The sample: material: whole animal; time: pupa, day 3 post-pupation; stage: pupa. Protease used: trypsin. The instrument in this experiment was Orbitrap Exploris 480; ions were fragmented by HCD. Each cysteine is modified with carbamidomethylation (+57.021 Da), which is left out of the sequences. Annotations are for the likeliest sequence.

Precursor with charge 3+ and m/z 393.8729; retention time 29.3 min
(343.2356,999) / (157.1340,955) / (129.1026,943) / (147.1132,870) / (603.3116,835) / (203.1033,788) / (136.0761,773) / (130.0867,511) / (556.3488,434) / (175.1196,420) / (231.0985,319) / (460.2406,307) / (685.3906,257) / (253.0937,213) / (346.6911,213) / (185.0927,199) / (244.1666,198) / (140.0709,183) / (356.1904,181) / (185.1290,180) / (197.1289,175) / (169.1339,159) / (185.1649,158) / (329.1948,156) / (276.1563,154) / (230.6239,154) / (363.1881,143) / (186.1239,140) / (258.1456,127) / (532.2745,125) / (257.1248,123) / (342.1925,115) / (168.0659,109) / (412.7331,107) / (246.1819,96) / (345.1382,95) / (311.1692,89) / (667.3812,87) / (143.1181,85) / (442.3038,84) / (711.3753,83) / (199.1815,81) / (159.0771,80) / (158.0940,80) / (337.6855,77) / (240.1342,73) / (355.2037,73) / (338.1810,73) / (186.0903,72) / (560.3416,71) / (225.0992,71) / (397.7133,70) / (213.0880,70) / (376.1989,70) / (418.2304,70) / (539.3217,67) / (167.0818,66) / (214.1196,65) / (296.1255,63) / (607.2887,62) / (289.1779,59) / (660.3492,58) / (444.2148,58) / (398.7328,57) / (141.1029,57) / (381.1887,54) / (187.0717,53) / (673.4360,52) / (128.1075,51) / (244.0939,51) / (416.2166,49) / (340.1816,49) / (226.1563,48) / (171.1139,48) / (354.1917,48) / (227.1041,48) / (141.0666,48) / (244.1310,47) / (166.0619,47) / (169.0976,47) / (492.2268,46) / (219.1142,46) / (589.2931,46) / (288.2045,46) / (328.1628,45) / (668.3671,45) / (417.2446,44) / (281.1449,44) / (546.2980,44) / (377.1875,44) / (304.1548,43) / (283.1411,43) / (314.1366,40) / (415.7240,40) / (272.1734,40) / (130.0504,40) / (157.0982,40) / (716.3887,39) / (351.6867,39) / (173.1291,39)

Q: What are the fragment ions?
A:
- y1, 147.11
- y2, 276.16
- y3, 363.19
- y4, 460.24
- y4++, 230.62
- y6++, 351.69
- b2, 253.09
- b3, 381.19
- b5, 607.29
- y1-H2O, 129.10
- y1-NH3, 130.09
- y2-H2O, 258.15
- b8-NH3++, 444.21
- a2, 225.10

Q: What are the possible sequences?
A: DHKPELPSEK
Estimated confidence: very strong, 99%
Could also be: nothing close

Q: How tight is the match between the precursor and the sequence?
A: Expected m/z 393.8717; deviation +3.1 ppm.